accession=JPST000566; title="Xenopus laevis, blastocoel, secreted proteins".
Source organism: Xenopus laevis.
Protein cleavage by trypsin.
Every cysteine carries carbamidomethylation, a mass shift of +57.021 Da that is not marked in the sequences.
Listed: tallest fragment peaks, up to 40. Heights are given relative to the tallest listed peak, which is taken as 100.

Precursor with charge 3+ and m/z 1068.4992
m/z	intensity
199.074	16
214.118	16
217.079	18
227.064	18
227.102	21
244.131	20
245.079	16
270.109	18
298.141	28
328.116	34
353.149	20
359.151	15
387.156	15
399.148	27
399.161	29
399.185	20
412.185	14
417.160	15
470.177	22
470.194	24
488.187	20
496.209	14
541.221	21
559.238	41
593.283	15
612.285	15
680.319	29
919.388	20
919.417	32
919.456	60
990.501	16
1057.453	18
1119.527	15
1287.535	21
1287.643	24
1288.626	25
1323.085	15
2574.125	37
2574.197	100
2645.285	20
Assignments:
m/z 593.283: y(5)
m/z 680.319: y(6) +S
m/z 919.456: y(9) +PAA
m/z 990.501: y(10) +A
m/z 1119.527: y(11) +E
m/z 2574.197: y(25)
m/z 1287.643: y(25)^2
m/z 2645.285: y(26) +A
m/z 1323.085: y(26)^2
m/z 245.079: b(2) +ED
m/z 417.160: b(4) +TA
m/z 488.187: b(5) +A
m/z 559.238: b(6) +A
m/z 227.064: b(2)-H2O
m/z 328.116: b(3)-H2O
m/z 399.148: b(4)-H2O
m/z 470.194: b(5)-H2O
m/z 541.221: b(6)-H2O
m/z 612.285: b(7)-H2O
m/z 919.417: b(19)-NH3^2
m/z 217.079: a(2)
m/z 214.118: int(AAA)
m/z 227.102: int(PE)
m/z 244.131: int(TAA)
m/z 298.141: int(APE)
m/z 399.185: int(PEAT)
Likeliest peptide: EDTAAAAPEATNSEEAKPATEEAPAASSTEEK
Est. probability: 90%
Alternatives: none close
Modifications: none
Calculated monoisotopic mass: 3202.4273 Da
Error: +15.1 ppm
Share of listed intensity explained: 71%
Neutral mass: 3202.476 Da